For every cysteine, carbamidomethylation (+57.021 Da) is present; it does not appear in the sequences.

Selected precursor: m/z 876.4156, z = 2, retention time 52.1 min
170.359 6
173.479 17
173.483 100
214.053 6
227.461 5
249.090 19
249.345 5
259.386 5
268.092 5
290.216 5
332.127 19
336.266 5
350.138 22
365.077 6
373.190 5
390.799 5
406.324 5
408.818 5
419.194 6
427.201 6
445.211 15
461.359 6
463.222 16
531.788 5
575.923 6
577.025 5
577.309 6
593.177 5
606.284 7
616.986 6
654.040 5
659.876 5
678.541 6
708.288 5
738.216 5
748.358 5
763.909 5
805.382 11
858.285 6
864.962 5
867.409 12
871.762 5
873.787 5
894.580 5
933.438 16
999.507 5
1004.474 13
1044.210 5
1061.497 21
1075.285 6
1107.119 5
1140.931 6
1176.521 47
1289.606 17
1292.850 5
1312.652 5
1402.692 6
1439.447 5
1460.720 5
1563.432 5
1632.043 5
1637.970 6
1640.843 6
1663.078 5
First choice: TM(ox)TLLN(deam)GAGAGAAEGSASR
ID confidence: near certain
Other candidates: none close
Molecular formula: C69H118N22O29S
Precursor mass error: +0.6 ppm
Protein: Serpin domain-containing protein (CHLRE_16g679550v5, A0A2K3CV60)
Location: 94-112
Stretches of unproven order: T1-M2, G9-A10, E14-R19
Peak identities: [(249.090, "b2+"), (332.127, "b3-H2O+"), (350.138, "b3+"), (445.211, "b4-H2O+"), (463.222, "b4+"), (606.284, "y6+"), (748.358, "b7+"), (805.382, "y9+"), (867.409, "parent-H2O++"), (933.438, "y11+"), (1004.474, "b11+"), (1061.497, "y13+"), (1176.521, "y14+"), (1289.606, "y15+"), (1402.692, "y16+")]

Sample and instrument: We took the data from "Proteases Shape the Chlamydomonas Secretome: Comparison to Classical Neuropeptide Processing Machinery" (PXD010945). The biological source of the sample is Chlamydomonas reinhardtii. Recorded for this sample: material: soluble secretome of mating gametes; extract: SDS-PAGE gel slice, tryptic digest. Digest: trypsin. Mass spectrometer Orbitrap Fusion, fragmentation HCD.